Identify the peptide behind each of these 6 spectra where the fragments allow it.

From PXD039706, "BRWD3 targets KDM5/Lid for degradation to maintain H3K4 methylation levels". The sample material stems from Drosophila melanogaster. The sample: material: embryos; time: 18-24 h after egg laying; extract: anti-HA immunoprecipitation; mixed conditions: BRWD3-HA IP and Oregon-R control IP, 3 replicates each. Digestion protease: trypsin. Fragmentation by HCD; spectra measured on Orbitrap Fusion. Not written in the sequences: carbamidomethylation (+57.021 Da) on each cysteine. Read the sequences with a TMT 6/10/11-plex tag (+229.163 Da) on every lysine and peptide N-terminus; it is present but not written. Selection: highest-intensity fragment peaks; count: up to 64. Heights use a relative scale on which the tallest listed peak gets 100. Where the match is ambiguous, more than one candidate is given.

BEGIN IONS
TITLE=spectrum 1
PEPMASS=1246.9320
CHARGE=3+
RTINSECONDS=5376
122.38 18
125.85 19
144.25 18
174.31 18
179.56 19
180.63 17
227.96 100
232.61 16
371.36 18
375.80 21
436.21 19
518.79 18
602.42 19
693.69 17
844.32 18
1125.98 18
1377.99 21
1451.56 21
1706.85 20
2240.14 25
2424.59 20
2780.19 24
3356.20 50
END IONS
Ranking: unknown

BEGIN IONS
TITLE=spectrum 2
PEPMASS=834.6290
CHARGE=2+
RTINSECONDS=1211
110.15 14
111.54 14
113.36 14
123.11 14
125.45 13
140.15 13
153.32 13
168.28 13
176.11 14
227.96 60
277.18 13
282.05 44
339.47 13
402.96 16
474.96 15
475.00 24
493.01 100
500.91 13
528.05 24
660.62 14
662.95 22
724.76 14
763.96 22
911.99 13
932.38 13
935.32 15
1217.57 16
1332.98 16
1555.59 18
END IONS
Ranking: unidentified

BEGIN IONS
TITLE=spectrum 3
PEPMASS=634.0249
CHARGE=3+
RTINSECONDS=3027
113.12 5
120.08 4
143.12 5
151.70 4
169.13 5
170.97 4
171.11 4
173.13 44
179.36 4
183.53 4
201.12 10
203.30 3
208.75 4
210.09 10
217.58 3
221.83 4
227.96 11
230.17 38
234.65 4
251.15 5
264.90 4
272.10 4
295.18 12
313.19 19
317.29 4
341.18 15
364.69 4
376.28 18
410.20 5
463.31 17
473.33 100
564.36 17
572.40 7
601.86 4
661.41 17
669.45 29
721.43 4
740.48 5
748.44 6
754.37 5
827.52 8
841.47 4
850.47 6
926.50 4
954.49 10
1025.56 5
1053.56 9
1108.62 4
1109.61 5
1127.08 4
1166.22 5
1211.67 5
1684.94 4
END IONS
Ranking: none found

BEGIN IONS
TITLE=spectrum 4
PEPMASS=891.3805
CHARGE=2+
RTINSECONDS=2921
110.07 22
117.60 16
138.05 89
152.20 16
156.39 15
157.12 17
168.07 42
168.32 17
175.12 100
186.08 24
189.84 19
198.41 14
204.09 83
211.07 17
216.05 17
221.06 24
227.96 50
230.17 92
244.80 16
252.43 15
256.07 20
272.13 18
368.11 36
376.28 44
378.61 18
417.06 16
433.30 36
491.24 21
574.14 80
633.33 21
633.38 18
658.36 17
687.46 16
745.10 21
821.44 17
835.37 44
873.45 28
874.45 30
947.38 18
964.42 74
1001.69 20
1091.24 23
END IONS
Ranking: unidentified

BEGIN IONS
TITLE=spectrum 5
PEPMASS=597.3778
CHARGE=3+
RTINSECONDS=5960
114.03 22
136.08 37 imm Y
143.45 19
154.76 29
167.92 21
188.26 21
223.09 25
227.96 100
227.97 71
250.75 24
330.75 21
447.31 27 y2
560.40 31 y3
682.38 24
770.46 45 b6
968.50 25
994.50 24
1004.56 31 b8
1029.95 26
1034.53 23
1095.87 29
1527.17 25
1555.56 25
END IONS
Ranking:
* AGIALDAYLLLAK 80%
* another sequence or form 20%

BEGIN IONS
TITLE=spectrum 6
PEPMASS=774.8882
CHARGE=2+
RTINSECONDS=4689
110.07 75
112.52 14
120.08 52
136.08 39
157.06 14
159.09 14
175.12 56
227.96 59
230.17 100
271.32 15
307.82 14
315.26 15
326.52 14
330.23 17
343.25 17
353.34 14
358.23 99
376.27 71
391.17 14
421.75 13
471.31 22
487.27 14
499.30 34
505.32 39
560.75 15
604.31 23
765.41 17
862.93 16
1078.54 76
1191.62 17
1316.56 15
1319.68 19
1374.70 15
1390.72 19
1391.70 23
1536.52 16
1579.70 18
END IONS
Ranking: unknown